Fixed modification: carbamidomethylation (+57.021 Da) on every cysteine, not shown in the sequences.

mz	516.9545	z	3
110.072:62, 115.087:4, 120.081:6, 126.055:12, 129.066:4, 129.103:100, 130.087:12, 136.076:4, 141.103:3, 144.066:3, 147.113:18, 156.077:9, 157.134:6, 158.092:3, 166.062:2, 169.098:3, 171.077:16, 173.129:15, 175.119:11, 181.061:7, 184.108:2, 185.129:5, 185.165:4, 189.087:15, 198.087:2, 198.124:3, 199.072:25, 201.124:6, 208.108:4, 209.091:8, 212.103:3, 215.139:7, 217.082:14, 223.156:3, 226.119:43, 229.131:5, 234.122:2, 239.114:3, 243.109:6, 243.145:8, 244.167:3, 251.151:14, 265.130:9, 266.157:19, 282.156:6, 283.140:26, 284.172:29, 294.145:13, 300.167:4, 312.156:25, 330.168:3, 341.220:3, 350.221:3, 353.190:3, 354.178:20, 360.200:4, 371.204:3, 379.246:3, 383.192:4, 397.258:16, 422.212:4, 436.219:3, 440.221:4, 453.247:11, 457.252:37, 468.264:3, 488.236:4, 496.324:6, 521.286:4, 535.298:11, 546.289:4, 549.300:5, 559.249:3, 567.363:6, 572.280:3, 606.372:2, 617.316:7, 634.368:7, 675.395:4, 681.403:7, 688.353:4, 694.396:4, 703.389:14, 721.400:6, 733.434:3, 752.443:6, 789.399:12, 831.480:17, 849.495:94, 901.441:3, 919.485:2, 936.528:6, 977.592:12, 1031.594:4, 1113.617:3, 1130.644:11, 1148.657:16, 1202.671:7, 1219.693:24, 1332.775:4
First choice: ESLAGNKPANAVLHK, 0.99
Mass error: -0.2 ppm
Share of listed intensity explained: 55%
Cleavages seen: 12 of 14
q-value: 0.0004
Measured neutral mass: 1547.842 Da
Order not shown by the fragments: E1-S2, G5-N6
Assignments: H immonium = 110.072; y(1)-H2O = 129.103; y(1)-NH3 = 130.087; y(1) = 147.113; a(2) = 189.087; b(2)-H2O = 199.072; b(2) = 217.082; internal-AGN = 243.109; internal-PAN = 283.140; y(2) = 284.172; internal-GNK = 300.167; b(3)-H2O = 312.156; b(3) = 330.168; internal-VLH = 350.221; internal-PANA = 354.178; internal-AGNK = 371.204; y(3)-H2O = 379.246; b(4)-H2O = 383.192; y(3) = 397.258; internal-PANAV = 453.247; y(4) = 496.324; y(5) = 567.363; y(6) = 681.403; y(7) = 752.443; y(8) = 849.495; y(9) = 977.592; y(11) = 1148.657; y(12)-NH3 = 1202.671; y(12) = 1219.693; y(13) = 1332.775

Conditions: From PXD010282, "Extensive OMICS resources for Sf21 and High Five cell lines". Species in the dataset: Spodoptera frugiperda and Trichoplusia ni. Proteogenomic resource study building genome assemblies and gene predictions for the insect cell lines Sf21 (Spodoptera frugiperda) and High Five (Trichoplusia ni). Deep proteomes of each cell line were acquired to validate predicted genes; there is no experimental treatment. Peptides were produced with trypsin as the protease. Multiply charged fragments may be listed at their singly charged m/z, since the data were charge-deconvoluted.